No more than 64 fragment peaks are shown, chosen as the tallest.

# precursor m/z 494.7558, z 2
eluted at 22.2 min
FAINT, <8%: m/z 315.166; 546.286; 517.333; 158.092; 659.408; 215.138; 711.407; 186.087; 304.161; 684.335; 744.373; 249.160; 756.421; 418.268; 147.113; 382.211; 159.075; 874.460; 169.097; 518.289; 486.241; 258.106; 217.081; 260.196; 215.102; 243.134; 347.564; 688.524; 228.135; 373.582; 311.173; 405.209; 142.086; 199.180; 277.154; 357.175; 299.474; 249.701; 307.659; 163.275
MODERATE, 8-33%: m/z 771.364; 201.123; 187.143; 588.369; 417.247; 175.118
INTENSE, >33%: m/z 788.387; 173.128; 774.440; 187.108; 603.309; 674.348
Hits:
#1 SLNAGELER | very strong, 99%
Modified residues: none | Matched intensity: 61% | Bonds covered: 7 of 8 | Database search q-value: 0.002 | Cleavage: one end was not made by the enzyme | Order taken from the database: S1-L2
Peak assignments: 158.092 is y1-NH3; 173.128 is a2; 175.118 is y1; 186.087 is int. NA; 201.123 is b2; 215.138 is int. EL-CO; 228.135 is int. LN; 243.134 is int. EL; 258.106 is int. AGE; 304.161 is y2; 315.166 is b3; 417.247 is y3; 486.241 is precursor-NH3++; 546.286 is y4; 603.309 is y5; 674.348 is y6; 771.364 is y7-NH3; 788.387 is y7

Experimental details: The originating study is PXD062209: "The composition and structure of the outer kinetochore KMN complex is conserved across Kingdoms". Species sampled: Arabidopsis thaliana. Experimental condition: material: cell suspension culture; extract: GSrhino affinity purification, on-bead digest. The digest was prepared with trypsin. Measurements were performed with Q Exactive as the instrument.